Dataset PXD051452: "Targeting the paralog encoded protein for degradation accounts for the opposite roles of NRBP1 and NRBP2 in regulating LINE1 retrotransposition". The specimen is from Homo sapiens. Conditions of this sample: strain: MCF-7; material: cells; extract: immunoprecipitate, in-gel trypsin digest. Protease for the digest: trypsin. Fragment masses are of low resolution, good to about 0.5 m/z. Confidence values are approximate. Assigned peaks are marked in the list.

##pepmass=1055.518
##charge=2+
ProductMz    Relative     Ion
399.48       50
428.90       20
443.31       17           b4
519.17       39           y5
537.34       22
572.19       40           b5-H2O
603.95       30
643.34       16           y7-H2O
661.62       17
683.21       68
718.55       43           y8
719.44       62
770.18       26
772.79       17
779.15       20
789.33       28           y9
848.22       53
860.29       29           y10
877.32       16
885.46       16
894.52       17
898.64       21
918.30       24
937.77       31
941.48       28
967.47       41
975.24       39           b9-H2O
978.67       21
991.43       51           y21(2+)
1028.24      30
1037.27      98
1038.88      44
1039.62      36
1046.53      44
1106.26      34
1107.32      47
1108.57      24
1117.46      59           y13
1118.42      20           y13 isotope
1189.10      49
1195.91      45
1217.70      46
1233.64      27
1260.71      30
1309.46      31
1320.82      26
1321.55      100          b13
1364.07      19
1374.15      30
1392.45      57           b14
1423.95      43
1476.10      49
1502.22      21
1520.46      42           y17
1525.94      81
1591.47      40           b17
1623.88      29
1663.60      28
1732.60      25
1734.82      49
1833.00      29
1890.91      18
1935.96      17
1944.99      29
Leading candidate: (ac)-SSLIFSTSQAEGAAGAAAATEK
Chance of being right: 0.40
Neutral mass: 2109.021 Da